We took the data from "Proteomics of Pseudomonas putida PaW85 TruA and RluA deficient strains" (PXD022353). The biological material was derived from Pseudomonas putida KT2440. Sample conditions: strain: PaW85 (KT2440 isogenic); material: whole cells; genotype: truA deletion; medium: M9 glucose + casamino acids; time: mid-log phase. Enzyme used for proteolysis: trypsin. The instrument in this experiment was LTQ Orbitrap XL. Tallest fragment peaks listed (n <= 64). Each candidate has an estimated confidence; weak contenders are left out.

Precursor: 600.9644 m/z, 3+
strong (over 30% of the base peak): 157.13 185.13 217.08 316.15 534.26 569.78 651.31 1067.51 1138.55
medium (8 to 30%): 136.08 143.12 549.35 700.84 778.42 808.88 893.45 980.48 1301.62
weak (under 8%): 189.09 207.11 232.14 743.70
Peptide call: ALSEVYASSDGGDKFVR - secure, 99%
PTMs: none | Elemental formula: C78H121N21O28 | Precursor error: +1.3 ppm | Backbone bonds with an ion: 9 of 16 | From protein: Catalase-peroxidase (katG, Q88GQ0) | Position in protein: 717-733 | Species: Pseudomonas putida | Precursor neutral mass: 1799.871 Da | Order not fixed by the main ion series: A1-L2, S3-E4, G11-D13, K14-R17
Peak identities: 136.08 -> imm(Y), 157.13 -> a2, 185.13 -> b2, 189.09 -> internal-SE-28, 217.08 -> internal-SE, 316.15 -> internal-SEV, 534.26 -> y10^2, 549.35 -> y4, 569.78 -> y11^2, 651.31 -> y12^2, 700.84 -> y13^2, 778.42 -> y7, 808.88 -> y15^2, 893.45 -> y8, 980.48 -> y9, 1067.51 -> y10, 1138.55 -> y11, 1301.62 -> y12